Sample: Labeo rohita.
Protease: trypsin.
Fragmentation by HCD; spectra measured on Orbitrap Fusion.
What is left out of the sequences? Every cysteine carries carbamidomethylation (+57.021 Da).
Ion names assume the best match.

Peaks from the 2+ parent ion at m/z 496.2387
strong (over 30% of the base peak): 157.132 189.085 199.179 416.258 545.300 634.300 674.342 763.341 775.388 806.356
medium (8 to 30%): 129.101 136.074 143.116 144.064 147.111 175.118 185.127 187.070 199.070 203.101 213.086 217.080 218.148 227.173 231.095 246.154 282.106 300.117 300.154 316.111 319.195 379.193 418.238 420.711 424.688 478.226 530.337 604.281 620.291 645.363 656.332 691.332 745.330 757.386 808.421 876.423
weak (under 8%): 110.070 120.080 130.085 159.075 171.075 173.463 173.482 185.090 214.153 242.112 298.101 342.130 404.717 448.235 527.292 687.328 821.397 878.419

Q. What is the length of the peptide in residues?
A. 9 residues long.

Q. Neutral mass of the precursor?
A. In daltons, 990.463, from (m/z − 1.00728) × 2.

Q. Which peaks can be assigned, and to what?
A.
| m/z | ion |
|---|---|
| 175.118 | y1 |
| 189.085 | a2 |
| 199.070 | b2-H2O |
| 217.080 | b2 |
| 246.154 | y2 |
| 298.101 | int EEG-H2O |
| 300.117 | b3-H2O |
| 300.154 | int EGL |
| 316.111 | int EEG |
| 379.193 | y7-H2O²⁺ |
| 416.258 | y4 |
| 527.292 | y5-H2O |
| 545.300 | y5 |
| 656.332 | y6-H2O |
| 674.342 | y6 |
| 775.388 | y7 |

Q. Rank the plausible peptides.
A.
1. DTTEEGLAR: 0.99
Probable second peptide in the scan: LLEGEETAK, 2+, precursor 495.26. Ions: y1 147.111, y2 218.148, b2 227.173, y3 319.195, y4 448.235, y6 634.300, y7 763.341, y8 876.423